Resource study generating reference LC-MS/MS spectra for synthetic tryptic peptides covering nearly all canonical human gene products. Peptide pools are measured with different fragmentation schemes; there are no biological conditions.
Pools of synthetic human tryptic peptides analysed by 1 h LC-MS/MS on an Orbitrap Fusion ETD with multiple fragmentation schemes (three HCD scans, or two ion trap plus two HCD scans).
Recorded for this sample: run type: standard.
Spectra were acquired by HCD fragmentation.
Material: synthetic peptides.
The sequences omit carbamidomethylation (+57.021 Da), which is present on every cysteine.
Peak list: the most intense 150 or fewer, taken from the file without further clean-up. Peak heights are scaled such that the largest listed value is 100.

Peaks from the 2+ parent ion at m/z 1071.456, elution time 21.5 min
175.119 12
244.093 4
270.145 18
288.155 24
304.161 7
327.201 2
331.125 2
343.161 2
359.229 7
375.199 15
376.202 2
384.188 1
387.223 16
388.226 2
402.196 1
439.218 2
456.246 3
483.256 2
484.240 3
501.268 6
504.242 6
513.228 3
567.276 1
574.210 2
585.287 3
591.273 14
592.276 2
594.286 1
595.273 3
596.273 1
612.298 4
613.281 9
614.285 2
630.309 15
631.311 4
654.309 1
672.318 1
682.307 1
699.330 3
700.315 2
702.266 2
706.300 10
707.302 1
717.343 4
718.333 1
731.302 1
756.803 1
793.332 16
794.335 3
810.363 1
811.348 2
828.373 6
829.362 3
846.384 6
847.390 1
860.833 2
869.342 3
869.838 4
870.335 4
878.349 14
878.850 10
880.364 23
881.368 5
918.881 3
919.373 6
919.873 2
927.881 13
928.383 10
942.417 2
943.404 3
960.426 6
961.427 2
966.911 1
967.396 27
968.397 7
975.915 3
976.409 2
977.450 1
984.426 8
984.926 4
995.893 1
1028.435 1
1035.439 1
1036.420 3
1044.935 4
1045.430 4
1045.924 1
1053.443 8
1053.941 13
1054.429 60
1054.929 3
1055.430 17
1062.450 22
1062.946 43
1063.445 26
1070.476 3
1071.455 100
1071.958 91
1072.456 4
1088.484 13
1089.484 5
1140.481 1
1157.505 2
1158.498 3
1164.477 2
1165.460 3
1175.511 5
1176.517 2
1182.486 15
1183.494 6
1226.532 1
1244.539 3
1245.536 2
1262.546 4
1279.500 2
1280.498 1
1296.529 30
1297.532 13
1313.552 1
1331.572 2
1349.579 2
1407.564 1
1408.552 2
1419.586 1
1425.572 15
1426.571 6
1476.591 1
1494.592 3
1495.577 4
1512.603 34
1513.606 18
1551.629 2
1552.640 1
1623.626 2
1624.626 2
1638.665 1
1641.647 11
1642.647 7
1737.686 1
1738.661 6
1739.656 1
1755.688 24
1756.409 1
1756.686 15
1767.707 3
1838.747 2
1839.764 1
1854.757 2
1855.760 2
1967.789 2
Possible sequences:
#1 SSLVNESENQSSSSDSEAER 99%
Monoisotopic mass: 2140.8992 Da
Stretches of unproven order: none
Marked peaks: 1071.46 = prec(2+), 1071.96 = prec(2+) 13C, 1054.43 = y10, 1062.95 = prec-NH3(2+), 1512.60 = y14, 1296.53 = y12, 967.40 = y9, 1063.45 = prec-NH3(2+) 13C, 1755.69 = y16, 288.16 = b3, 880.36 = y8, 1062.45 = prec-H2O(2+), 1513.61 = y14 13C, 270.15 = b3-H2O, 1055.43 = y10 13C, 793.33 = y7, 387.22 = b4, 1756.69 = y16 13C, 630.31 = b6, 1425.57 = y13, 1182.49 = y11, 375.20 = y3, 591.27 = y5, 878.35 = y16(2+), 1297.53 = y12 13C, 1088.48 = b10, 927.88 = y17(2+), 175.12 = y1, 1641.65 = y15, 928.38 = y17(2+) 13C, 706.30 = y6, 878.85 = y16(2+) 13C, 613.28 = b6-NH3, 984.43 = y18(2+), 1642.65 = y15 13C, 359.23 = a4, 968.40 = y9 13C, 304.16 = y2, 1426.57 = y13 13C, 1183.49 = y11 13C, 960.43 = b9, 846.38 = b8, 1738.66 = y16-NH3, 828.37 = b8-H2O, 504.24 = y4, 501.27 = b5, 919.37 = y17-NH3(2+), 881.37 = y8 13C, 1175.51 = b11, 1089.48 = b10 13C, 870.34 = y16-NH3(2+) 13C, 869.84 = y16-NH3(2+), 717.34 = b7, 984.93 = y18(2+) 13C, 1495.58 = y14-NH3, 1262.55 = b12, 612.30 = b6-H2O, 631.31 = b6 13C, 244.09 = int(NE), 1072.46 = prec(2+) 13C2, 943.40 = b9-NH3, 975.92 = y18-NH3(2+), 918.88 = y17-H2O(2+), 1165.46 = y11-NH3, 456.25 = int(LVNE), 484.24 = b5-NH3, 1036.42 = y10-H2O, 1494.59 = y14-H2O, 869.34 = y16-H2O(2+), 829.36 = b8-NH3, 1767.71 = b17, 699.33 = b7-H2O, 794.34 = y7 13C, 1244.54 = b12-H2O, 1158.50 = b11-NH3, 1176.52 = b11 13C, 1245.54 = b12-H2O 13C, 942.42 = b9-H2O, 961.43 = b9 13C, 1157.51 = b11-H2O, 700.32 = b7-NH3, 327.20 = int(LVN), 976.41 = y18-NH3(2+) 13C, 343.16 = int(VNE), 919.87 = y17-NH3(2+) 13C, 1854.76 = y17, 1967.79 = b19, 1279.50 = y12-NH3, 592.28 = y5 13C, 1408.55 = y13-NH3, 1855.76 = y17 13C, 388.23 = b4 13C, 1349.58 = b13, 331.13 = int(NES), 1164.48 = y11-H2O, 1623.63 = y15-H2O, 376.20 = y3 13C, 1624.63 = y15-H2O 13C, 1331.57 = b13-H2O, 483.26 = b5-H2O, 1838.75 = b18, 1551.63 = b15, 614.29 = b6-NH3 13C, 1407.56 = y13-H2O, 756.80 = y14(2+), 1737.69 = y16-H2O, 707.30 = y6 13C, 847.39 = b8 13C, 1839.76 = b18 13C, 1739.66 = y16-NH3 13C, 1552.64 = b15 13C, 1638.67 = b16, 1280.50 = y12-NH3 13C, 1419.59 = b14-NH3